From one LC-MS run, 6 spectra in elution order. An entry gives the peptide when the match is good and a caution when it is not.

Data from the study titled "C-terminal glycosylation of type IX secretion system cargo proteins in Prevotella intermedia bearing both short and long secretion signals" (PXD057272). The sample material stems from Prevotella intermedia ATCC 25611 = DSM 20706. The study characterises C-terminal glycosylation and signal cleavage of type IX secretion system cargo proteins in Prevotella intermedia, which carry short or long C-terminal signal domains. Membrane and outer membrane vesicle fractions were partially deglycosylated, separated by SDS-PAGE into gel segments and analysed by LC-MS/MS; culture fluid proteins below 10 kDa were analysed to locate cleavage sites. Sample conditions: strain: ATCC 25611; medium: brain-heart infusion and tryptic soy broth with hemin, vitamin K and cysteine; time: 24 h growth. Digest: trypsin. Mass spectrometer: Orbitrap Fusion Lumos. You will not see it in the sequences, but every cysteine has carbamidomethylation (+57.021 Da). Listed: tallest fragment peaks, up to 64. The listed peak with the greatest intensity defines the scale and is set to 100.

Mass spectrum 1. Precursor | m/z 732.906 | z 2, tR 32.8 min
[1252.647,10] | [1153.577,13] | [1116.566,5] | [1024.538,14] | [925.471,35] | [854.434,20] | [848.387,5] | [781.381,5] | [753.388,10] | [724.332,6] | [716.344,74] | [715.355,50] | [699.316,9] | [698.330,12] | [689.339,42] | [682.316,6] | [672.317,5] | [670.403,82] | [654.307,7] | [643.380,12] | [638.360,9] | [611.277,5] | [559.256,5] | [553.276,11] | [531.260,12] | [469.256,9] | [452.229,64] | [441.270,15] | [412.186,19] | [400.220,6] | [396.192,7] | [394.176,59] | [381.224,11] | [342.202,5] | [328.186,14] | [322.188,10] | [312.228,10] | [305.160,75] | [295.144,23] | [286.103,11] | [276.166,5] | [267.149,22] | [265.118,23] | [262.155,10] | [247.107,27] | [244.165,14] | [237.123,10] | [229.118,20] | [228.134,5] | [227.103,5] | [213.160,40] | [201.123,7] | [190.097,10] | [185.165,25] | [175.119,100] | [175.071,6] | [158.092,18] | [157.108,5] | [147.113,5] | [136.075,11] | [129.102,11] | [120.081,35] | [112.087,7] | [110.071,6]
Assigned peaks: 110.071 H immonium | 129.102 y1-H2O | 147.113 y1 | 185.165 a2 | 213.160 b2 | 244.165 y2 | 312.228 b3 | 381.224 y3 | 441.270 b4 | 638.360 y6 | 753.388 y7 | 854.434 y8 | 925.471 y9 | 1024.538 y10 | 1153.577 y11 | 1252.647 y12
Putative peptide: LVVEVATDGSIHPK (very high, 99%)
Neutral mass: 1463.797 Da

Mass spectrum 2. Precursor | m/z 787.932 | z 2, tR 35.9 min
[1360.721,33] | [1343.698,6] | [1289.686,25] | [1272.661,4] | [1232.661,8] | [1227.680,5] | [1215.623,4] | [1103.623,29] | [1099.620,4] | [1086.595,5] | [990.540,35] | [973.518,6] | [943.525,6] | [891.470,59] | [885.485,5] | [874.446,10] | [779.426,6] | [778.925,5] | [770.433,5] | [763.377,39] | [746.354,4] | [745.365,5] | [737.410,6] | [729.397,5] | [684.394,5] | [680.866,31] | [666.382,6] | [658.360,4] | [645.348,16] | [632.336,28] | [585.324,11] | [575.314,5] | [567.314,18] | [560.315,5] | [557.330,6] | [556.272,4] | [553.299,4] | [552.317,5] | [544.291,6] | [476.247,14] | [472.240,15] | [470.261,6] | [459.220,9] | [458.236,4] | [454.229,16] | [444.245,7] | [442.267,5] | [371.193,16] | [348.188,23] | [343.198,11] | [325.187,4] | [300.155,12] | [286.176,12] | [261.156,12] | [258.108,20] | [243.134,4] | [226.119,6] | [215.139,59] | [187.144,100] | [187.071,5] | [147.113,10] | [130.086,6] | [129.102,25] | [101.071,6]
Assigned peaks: 101.071 Q immonium | 129.102 y1-H2O | 130.086 y1-NH3 | 147.113 y1 | 187.071 int. GE | 187.144 a2 | 215.139 b2 | 243.134 int. EL | 258.108 int. AGE | 261.156 y2 | 286.176 b3 | 300.155 int. GEL | 325.187 b4-H2O | 343.198 b4 | 348.188 y3 | 371.193 int. LAGE | 444.245 a5 | 454.229 b5-H2O | 458.236 y4-H2O | 459.220 y4-NH3 | 472.240 b5 | 476.247 y4 | 552.317 y10^2 | 557.330 a6 | 567.314 b6-H2O | 575.314 y5 | 585.324 b6 | 632.336 y6 | 645.348 y12^2 | 666.382 b7-H2O | 680.866 y13^2 | 684.394 b7 | 737.410 y14^2 | 745.365 y7-H2O | 746.354 y7-NH3 | 763.377 y7 | 778.925 parent-H2O^2 | 779.426 parent-NH3^2 | 874.446 y8-NH3 | 891.470 y8 | 943.525 b9 | 973.518 y9-NH3 | 990.540 y9 | 1086.595 y10-NH3 | 1099.620 b11 | 1103.623 y10 | 1227.680 b12 | 1232.661 y11 | 1272.661 y12-NH3 | 1289.686 y12 | 1343.698 y13-NH3 | 1360.721 y13
Putative peptide: TLAGELVKMGVQSNK (very high, 99%)
Neutral mass: 1573.849 Da

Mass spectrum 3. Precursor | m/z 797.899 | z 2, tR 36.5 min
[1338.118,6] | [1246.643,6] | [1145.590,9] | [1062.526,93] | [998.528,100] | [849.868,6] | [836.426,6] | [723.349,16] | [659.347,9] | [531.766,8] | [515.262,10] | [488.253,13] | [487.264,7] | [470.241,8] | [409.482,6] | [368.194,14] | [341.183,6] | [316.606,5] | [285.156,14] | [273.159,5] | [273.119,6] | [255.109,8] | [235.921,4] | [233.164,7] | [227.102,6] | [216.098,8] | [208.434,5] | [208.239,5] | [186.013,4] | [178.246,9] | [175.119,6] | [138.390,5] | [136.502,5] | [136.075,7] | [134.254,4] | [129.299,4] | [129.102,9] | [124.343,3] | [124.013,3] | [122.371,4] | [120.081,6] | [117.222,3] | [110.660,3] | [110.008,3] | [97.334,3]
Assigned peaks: 120.081 F immonium | 175.119 y1 | 255.109 int. GNT-H2O | 273.119 int. GNT | 285.156 b3 | 368.194 b4-H2O | 487.264 y4-CH4SO | 515.262 b5-H2O | 531.766 y9^2 | 659.347 y6-CH4SO | 723.349 y6 | 836.426 y7 | 998.528 y9-CH4SO | 1062.526 y9 | 1145.590 y10-CH4SO | 1246.643 y11-CH4SO
Putative peptide: LGNTFPEITAM[Oxidation]QTR (high, 90%)
Neutral mass: 1593.783 Da

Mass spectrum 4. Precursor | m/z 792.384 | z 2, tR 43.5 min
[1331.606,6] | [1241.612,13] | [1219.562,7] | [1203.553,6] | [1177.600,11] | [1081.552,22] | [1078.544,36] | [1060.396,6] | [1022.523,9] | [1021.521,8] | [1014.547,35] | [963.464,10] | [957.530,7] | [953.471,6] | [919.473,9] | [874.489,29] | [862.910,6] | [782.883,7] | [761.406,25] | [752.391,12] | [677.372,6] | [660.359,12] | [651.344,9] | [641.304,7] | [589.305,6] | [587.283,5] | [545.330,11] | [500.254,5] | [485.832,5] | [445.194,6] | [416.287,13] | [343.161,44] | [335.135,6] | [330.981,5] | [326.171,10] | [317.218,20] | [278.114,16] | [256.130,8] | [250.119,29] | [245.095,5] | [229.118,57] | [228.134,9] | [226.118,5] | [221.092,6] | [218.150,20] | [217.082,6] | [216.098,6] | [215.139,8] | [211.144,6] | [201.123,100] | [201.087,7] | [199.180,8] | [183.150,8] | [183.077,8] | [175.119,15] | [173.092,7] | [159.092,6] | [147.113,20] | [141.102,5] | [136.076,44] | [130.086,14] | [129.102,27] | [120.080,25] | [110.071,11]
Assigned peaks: 129.102 y1-H2O | 130.086 y1-NH3 | 136.076 Y immonium | 147.113 y1 | 201.123 a2 | 215.139 int. LT | 217.082 int. TD | 218.150 y2 | 221.092 int. YG | 228.134 int. IN | 229.118 b2 | 250.119 int. NY-CO | 278.114 int. NY | 317.218 y3 | 335.135 int. NYG | 343.161 b3 | 416.287 y4 | 445.194 int. TDEV | 545.330 y5 | 660.359 y6 | 761.406 y7 | 874.489 y8 | 957.530 y9-CH4SO | 1014.547 y10-CH4SO | 1021.521 y9 | 1022.523 y9 13C | 1078.544 y10 | 1203.553 b11-CH4SO | 1241.612 y11
Putative peptide: DINYGM[Oxidation]LTDEVVAK (very high, 99%)
Neutral mass: 1582.753 Da

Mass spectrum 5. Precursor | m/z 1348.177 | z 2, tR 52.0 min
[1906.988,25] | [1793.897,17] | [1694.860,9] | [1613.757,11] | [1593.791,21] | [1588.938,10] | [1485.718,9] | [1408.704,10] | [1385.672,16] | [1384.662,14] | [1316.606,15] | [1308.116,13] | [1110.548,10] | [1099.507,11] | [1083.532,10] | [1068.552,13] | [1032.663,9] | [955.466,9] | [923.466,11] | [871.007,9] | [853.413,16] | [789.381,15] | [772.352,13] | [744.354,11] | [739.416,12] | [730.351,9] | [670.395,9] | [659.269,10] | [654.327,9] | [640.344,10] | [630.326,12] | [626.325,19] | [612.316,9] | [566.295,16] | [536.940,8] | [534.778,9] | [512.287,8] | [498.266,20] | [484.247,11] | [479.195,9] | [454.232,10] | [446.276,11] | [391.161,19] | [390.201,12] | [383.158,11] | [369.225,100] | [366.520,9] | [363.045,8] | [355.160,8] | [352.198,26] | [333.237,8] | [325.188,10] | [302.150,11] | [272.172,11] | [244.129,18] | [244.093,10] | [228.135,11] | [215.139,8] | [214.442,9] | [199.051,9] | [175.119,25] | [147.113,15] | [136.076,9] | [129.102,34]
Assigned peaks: 129.102 a2 | 136.076 Y immonium | 147.113 y1 | 383.158 b4-NH3 | 390.201 int. EFI | 391.161 int. NEF | 446.276 y3 | 479.195 int. YEW | 659.269 b6-NH3 | 772.352 b7-NH3 | 789.381 b7 | 853.413 y6 | 1110.548 y8 | 1408.704 y11 | 1593.791 y13 | 1793.897 y15 | 1906.988 y16
Putative peptide: VGENEFILTVNAANIEKDYEWIK (high, 90%)
Neutral mass: 2694.339 Da

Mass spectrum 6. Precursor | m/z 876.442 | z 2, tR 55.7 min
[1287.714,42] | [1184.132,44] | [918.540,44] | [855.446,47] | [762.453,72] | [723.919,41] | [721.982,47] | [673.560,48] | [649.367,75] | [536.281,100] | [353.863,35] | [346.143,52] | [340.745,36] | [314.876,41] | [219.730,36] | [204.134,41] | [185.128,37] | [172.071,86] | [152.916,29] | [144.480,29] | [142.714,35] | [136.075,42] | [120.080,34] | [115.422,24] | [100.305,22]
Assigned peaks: 120.080 F immonium | 172.071 b2 | 204.134 y2 | 346.143 int. VMD | 536.281 y6 | 649.367 y7 | 762.453 y8 | 918.540 y10
Putative peptide: GNVMDM[Oxidation]AVGVIIGGAFGK (moderate, 65%) or GNVM[Oxidation]DMAVGVIIGGAFGK (very low, 25%)
The site of the modification is ambiguous.
Neutral mass: 1750.869 Da